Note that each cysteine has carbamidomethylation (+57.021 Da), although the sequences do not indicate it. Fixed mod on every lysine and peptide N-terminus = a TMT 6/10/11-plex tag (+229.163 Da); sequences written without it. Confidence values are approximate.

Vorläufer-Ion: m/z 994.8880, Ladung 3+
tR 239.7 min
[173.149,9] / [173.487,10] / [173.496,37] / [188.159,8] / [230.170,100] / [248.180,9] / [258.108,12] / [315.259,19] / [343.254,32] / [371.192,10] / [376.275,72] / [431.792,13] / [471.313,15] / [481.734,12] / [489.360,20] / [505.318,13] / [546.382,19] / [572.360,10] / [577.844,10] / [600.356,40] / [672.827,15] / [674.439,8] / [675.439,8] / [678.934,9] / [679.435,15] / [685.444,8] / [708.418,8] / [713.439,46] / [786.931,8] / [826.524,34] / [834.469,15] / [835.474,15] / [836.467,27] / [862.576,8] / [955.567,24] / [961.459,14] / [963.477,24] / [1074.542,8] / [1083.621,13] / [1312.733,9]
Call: IQEIIEQLDVTTSEYEKEK 0.99
Modified residues: only the fixed ones
Molecular formula: C124[13C]12H223N26[15N]3O44
Intensity explained: 65%
Backbone bonds with an ion: 13 of 18
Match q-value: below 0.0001
Order not fixed by the main ion series: L8-D9, T11-E14, Y15-E16
Fragment matches:
- whole tag, 230.17
- internal QE, 258.11
- a1, 315.26
- b1, 343.25
- internal QEI, 371.19
- y1, 376.28
- y3++, 431.79
- b2, 471.31
- y2, 505.32
- a3, 572.36
- y5++, 577.84
- b3, 600.36
- a4, 685.44
- b4, 713.44
- y9++, 786.93
- b5, 826.52
- y10++, 836.47
- y3, 862.58
- b6, 955.57
- b7, 1083.62

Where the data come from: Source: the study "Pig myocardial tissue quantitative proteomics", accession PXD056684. Taxon: Sus scrofa domesticus. Experimental condition: strain: Large White; material: myocardial tissue. Proteins were proteolysed with trypsin. Mass spectrometer: Orbitrap Fusion. Fragmentation method: HCD.